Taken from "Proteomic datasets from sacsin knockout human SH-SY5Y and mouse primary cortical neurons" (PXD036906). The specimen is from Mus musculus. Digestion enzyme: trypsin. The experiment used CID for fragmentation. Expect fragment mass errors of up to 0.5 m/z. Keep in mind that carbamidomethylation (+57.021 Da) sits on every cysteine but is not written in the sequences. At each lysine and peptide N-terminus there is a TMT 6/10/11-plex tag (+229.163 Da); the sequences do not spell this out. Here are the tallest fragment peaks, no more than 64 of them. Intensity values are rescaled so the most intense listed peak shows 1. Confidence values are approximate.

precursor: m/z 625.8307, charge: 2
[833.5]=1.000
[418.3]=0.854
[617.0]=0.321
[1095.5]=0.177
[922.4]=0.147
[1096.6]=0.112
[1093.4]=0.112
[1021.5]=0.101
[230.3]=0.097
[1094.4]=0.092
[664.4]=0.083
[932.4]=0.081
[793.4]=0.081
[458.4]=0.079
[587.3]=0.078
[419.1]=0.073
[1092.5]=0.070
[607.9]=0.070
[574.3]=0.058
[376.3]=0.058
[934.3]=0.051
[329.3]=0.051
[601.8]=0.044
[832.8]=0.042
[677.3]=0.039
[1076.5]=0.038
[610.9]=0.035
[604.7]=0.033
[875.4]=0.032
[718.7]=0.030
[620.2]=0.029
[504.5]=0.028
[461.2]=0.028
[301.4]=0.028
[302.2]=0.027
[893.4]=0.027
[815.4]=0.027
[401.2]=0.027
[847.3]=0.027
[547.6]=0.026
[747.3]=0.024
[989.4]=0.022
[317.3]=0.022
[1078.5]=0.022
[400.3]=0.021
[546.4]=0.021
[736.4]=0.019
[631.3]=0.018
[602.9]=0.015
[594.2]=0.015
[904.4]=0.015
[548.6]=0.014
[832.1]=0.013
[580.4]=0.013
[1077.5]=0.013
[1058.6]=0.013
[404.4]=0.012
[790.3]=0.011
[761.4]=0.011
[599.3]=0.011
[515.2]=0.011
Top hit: SSGLGSDVGSR (99%)
Monoisotopic mass: 1249.6465 Da | Bond coverage: 9 of 10 | Protein match: Myotubularin-related protein 5 (Sbf1, Q6ZPE2) | Organism: Mus musculus | Observed mass: 1249.647 Da | Order not fixed by the main ion series: S6-D7
Matched peaks:
317.3 → b1
401.2 → y4-NH3
418.3 → y4
419.1 → y4 isotope
461.2 → b3
515.2 → y5-H2O
546.4 → a4
574.3 → b4
617.0 → precursor-H2O^2
620.2 → y6
631.3 → b5
677.3 → y7
815.4 → b7-H2O
833.5 → b7
847.3 → y9
932.4 → b8
934.3 → y10
989.4 → b9
1076.5 → b10
1077.5 → b10 isotope